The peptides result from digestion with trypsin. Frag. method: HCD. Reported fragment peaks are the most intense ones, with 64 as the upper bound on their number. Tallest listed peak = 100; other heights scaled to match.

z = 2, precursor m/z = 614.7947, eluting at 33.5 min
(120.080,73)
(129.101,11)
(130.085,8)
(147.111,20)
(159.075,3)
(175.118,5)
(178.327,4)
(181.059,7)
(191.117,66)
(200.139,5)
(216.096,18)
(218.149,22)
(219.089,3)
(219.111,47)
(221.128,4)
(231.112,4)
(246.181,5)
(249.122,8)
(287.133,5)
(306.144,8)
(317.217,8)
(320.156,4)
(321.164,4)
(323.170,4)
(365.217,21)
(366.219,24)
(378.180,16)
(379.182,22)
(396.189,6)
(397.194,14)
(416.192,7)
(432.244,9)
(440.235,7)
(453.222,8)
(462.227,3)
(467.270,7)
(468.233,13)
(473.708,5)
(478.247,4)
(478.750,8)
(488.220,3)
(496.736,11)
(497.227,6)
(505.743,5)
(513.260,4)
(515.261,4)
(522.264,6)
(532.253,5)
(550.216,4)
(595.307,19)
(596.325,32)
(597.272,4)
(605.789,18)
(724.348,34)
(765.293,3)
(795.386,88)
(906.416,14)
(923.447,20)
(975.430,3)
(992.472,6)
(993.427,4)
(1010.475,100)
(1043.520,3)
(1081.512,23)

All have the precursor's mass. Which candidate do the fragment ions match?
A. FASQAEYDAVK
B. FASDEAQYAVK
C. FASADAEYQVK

Pick A, FASQAEYDAVK. Matches (b and y ions) = 14 for A, 11 for B and 9 for C.

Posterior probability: 0.99
Peak identities: imm F at 120.080, y1-H2O+ at 129.101, y1-NH3+ at 130.085, y1+ at 147.111, internal AS at 159.075, a2+ at 191.117, internal SQ at 216.096, b2+ at 219.111, y2+ at 246.181, internal ASQ at 287.133, b3+ at 306.144, y3+ at 317.217, b4-H2O+ at 416.192, y4+ at 432.244, y8-H2O++ at 453.222, y8++ at 462.227, y9-H2O++ at 496.736, y9-NH3++ at 497.227, y9++ at 505.743, y10-H2O++ at 532.253, y5+ at 595.307, prec-H2O++ at 605.789, y6+ at 724.348, y7+ at 795.386, y8-NH3+ at 906.416, y8+ at 923.447, y9-H2O+ at 992.472, y9+ at 1010.475, y10+ at 1081.512